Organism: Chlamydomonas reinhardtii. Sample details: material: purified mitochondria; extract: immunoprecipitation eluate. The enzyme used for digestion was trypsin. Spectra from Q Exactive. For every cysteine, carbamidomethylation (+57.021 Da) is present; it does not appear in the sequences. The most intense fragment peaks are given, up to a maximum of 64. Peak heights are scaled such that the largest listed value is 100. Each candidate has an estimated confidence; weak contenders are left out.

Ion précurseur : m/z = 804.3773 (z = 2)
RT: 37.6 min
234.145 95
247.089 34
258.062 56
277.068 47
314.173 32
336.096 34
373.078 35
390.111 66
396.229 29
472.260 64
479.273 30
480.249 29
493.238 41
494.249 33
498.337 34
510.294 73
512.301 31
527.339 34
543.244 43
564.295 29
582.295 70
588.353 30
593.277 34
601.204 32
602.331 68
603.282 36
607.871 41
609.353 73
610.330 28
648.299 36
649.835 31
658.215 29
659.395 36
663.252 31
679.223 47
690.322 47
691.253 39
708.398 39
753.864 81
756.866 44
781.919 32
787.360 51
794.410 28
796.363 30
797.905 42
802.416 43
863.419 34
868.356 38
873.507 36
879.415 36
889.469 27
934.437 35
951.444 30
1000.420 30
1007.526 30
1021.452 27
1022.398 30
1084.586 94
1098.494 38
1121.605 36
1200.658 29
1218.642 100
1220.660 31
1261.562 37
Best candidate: NCDPNGPLMVYISK
Probability: 99%
Modifications: only the fixed ones; Elemental formula: C69H110N18O22S2; Monoisotopic mass: 1606.7483 Da; Bonds covered: 8 of 13; Residues whose order the peaks leave open: N1-D3, P7-L8, Y11-I12, S13-K14
Assigned peaks:
234.145 y2
510.294 y4
609.353 y5
1121.605 y10
1218.642 y11
390.111 b3
601.204 b5
658.215 b6
868.356 b8
1200.658 y11-18
373.078 b3-17
247.089 a2